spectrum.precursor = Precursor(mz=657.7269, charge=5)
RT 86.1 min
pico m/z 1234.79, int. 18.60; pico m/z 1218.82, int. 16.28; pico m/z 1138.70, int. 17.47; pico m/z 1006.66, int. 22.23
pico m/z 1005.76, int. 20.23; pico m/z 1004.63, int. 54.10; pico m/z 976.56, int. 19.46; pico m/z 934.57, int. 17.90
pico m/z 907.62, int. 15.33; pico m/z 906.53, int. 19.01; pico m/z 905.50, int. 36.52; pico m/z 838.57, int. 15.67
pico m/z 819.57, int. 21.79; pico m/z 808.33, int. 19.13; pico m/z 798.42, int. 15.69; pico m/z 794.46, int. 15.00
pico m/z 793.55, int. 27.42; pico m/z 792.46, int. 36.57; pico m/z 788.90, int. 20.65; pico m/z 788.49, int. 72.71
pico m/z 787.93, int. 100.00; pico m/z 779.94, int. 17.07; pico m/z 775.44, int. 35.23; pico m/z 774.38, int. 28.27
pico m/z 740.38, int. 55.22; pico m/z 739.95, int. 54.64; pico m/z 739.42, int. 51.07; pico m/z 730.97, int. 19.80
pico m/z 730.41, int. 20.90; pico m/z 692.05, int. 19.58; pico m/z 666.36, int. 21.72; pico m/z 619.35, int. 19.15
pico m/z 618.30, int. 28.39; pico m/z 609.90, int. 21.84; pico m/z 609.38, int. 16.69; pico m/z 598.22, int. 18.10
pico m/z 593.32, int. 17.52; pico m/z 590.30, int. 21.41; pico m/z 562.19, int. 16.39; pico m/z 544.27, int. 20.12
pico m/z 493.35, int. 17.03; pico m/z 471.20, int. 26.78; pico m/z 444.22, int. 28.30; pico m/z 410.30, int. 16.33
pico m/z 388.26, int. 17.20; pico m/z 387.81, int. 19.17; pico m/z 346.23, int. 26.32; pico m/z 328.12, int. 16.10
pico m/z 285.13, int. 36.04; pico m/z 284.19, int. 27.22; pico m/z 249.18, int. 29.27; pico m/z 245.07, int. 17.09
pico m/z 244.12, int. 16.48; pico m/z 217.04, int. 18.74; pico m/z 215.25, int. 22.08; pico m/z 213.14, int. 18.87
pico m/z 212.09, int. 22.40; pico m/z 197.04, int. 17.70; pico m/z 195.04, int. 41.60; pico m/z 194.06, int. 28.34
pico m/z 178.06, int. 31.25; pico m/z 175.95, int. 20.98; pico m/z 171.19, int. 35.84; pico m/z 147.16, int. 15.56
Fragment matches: y1 +K = 147.16 | y2 +H = 284.19 | y4 +IF = 544.27 | y5 2+ +F = 346.23 | y6 +K = 819.57 | y6 2+ = 410.30 | y7 +D = 934.57 | y12 2+ = 739.42 | y13 2+ +P = 787.93 | b3 +(cam)-RPC(cam) = 471.20 | b4 +F = 618.30 | b6 +SS = 792.46 | b7 +L = 905.50 | b8 +V = 1004.63 | b10 2+ +VD = 609.90 | b6-H2O = 774.38 | a4 = 590.30 | a8 = 976.56 | b7 iso1 = 906.53 | b8 iso1 = 1005.76
Proposed sequence: (cam)-RPC(cam)FSSLVVDETYVPPPFSDDKFIFHK
Confidence: 0.70
Other possibilities: other - 0.30

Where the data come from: Digest: trypsin. Tandem mass spectra were obtained by HCD. Fragments were measured at unit resolution, so match them within 0.5 m/z.